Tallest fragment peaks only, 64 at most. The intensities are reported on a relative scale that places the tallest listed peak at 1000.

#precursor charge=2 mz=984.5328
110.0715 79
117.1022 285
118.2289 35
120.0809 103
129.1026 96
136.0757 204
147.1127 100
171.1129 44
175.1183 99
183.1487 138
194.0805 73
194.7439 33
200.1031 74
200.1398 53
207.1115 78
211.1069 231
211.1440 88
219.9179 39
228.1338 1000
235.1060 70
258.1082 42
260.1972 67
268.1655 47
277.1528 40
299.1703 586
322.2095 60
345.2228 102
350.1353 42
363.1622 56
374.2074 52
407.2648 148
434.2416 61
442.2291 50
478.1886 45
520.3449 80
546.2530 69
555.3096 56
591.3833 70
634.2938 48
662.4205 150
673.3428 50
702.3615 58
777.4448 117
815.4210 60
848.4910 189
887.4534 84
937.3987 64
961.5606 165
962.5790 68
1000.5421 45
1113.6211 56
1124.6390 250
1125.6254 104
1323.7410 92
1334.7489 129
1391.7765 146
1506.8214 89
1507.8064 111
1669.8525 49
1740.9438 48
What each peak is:
147.11: y1 +K
260.20: y2 +L
407.26: y3 +F
520.34: y4 +L
591.38: y5 +A
662.42: y6 +A
777.44: y7 +D
848.49: y8 +A
961.56: y9 +I
1124.64: y10 +Y
1334.75: y12 +PI
1391.78: y13 +G
1506.82: y14 +D
1669.85: y15 +Y
1740.94: y16 +A
228.13: b2 +VQ
299.17: b3 +A
634.29: b6 +YDG
129.10: y1-H2O
211.11: b2-NH3
200.14: a2
183.15: internal PI-CO
200.10: internal QA
207.11: internal AY-CO
211.14: internal PI
235.11: internal AY
258.11: internal ADA
268.17: internal GPI
277.15: internal IY
350.14: internal AYD
363.16: internal QAY
374.21: internal PIY
478.19: internal QAYD
120.08: imm F
136.08: imm Y
Peptide call: VQAYDGPIYIADAALFLK
Reliability: 99%
Could also be: none
Chemical formula: C94H142N20O26; Precursor mass error: +5.4 ppm; Residues whose order the peaks leave open: V1-Q2, P7-I8

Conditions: enzyme=trypsin. Data were collected with HCD fragmentation on Q Exactive.